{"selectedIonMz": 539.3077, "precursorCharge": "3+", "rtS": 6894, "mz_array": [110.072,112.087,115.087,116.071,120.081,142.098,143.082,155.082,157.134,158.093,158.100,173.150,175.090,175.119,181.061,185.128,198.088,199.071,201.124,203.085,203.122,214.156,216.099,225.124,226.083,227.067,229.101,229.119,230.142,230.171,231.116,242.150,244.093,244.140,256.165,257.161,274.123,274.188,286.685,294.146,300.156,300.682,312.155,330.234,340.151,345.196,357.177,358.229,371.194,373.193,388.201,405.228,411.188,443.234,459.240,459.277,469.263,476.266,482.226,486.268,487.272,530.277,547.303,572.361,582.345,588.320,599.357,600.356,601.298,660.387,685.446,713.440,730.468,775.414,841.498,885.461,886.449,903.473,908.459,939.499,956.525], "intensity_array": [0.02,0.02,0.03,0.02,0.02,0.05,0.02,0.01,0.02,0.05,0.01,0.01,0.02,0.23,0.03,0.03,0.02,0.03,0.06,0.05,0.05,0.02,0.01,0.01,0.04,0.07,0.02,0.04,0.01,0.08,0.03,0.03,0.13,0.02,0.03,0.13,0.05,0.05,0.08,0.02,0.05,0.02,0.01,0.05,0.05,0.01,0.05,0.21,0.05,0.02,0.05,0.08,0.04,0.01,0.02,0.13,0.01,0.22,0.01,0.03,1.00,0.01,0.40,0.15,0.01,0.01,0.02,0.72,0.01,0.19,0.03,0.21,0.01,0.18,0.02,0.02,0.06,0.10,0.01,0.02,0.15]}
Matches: {"[TMT6plex]-QEIIQDLAAMVR": 0.99}
Modified residues: a TMT 6/10/11-plex tag on the N-terminus; Mass error: +2.9 ppm; Share of listed intensity explained: 88%; Bond coverage: 11 of 11; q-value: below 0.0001; From protein: Protein argonaute-2 (AGO2, Q9UKV8); Protein positions: 636-647; Taxon: Homo sapiens; Observed mass: 1614.901 Da
Ion assignments:
112.087	immonium R-NH3
115.087	AA-CO internal
143.082	AA internal
157.134	LA-CO internal
158.093	y1-NH3
175.090	AM-CO internal
175.119	y1
185.128	LA internal
201.124	DL-CO internal
203.085	AM internal
203.122	MV-CO internal
214.156	IQ-CO internal
216.099	QD-CO internal
229.119	DL internal
230.171	tag ion
231.116	MV internal
242.150	IQ internal
244.093	QD internal
256.165	LAA internal
257.161	y2-NH3
274.123	AAM internal
274.188	y2
300.156	DLA internal
330.234	a1
357.177	IQD internal
358.229	b1
371.194	DLAA internal
373.193	AAMV internal
388.201	y3-NH3
405.228	y3
443.234	y8-H2O++
459.240	y4-NH3
459.277	a2
469.263	b2-H2O
476.266	y4
487.272	b2
530.277	y5-NH3
547.303	y5
572.361	a3
582.345	b3-H2O
600.356	b3
660.387	y6
685.446	a4
713.440	b4
775.414	y7
841.498	b5
885.461	y8-H2O
886.449	y8-NH3
903.473	y8
939.499	b6-NH3
956.525	b6

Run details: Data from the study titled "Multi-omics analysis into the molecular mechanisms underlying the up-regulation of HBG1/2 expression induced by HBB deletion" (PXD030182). Species of origin: Homo sapiens. The digestion used trypsin. Instrument and fragmentation method: LTQ Orbitrap, HCD.